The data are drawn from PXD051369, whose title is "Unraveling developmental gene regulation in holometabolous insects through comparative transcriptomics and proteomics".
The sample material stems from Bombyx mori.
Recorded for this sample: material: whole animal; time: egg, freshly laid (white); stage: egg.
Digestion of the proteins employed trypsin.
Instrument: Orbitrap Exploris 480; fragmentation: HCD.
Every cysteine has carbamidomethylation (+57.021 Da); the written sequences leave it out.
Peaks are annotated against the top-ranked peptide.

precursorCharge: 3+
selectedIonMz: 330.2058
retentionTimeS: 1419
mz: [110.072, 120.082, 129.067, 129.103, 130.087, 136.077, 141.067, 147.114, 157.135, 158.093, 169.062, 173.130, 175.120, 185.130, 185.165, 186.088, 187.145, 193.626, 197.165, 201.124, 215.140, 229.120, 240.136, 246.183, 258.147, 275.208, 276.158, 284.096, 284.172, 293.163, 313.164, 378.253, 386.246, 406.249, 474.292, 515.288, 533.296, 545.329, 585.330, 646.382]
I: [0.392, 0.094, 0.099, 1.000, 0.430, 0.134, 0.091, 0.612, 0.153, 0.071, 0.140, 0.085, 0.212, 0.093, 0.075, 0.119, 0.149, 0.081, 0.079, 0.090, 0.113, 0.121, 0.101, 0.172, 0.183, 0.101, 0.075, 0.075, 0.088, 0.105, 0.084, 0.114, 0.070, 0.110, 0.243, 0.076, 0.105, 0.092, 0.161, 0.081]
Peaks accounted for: 147.114 (y1), 275.208 (y2), 533.296 (y4), 646.382 (y5), 129.103 (y1-H2O), 130.087 (y1-NH3), 386.246 (y3-H2O), 193.626 (y3-H2O^2+), 515.288 (y4-H2O), 258.147 (y4-H2O^2+)
Suggested sequence: KLTLEEKK - 0.90
Modified residues: none
Elemental formula: C44H81N11O14
Precursor mass error: -0.9 ppm
Bonds covered: 4 of 7
Protein match: Cytochrome c oxidase subunit 4 (780848, Q1HQ98)
Position in protein: 82-89
Neutral mass: 987.596 Da